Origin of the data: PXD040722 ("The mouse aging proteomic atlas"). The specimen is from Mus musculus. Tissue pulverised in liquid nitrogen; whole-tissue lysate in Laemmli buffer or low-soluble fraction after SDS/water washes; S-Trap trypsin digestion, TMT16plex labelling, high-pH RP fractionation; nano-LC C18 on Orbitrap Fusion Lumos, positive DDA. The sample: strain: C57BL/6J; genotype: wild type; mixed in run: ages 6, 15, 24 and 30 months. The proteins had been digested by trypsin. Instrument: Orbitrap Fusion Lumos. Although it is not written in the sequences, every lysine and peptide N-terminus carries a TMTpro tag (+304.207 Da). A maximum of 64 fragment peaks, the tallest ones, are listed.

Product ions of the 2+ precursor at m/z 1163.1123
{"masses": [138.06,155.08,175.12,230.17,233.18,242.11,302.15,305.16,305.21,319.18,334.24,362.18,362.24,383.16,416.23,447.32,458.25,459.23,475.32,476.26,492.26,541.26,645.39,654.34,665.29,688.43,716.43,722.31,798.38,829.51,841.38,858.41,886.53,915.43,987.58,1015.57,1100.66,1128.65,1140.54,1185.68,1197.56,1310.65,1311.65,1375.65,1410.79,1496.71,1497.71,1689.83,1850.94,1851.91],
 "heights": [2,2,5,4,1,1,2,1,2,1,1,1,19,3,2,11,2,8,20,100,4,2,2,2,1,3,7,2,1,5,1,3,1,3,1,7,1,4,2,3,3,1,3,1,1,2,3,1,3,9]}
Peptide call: GLP(+15.99)GALGEIGPQGPP(+15.99)GDPGFR (70%); or none of these (30%)
Measured neutral mass: 2324.210 Da
Fragment ions:
175.12	y1 +R
476.26	y4 +PGF
858.41	y8
915.43	y9 +G
1140.54	y11 +PQ
1197.56	y12 +G
1310.65	y13 +I
1496.71	y15 +GE
362.24	b1 +G
475.32	b2 +L
645.39	b4 +P(+15.99)G
716.43	b5 +A
829.51	b6 +L
886.53	b7 +G
1015.57	b8 +E
1128.65	b9 +I
1185.68	b10 +G
1410.79	b12 +PQ
305.16	y2-NH3
362.18	y3-NH3
458.25	y4-H2O
459.23	y4-NH3
841.38	y8-NH3
334.24	a1
447.32	a2
688.43	a5
987.58	a8
1100.66	a9
155.08	int GP
242.11	int P(+15.99)GA
302.15	int PGF
383.16	int PP(+15.99)GD
541.26	int P(+15.99)GALGE
305.21	whole tag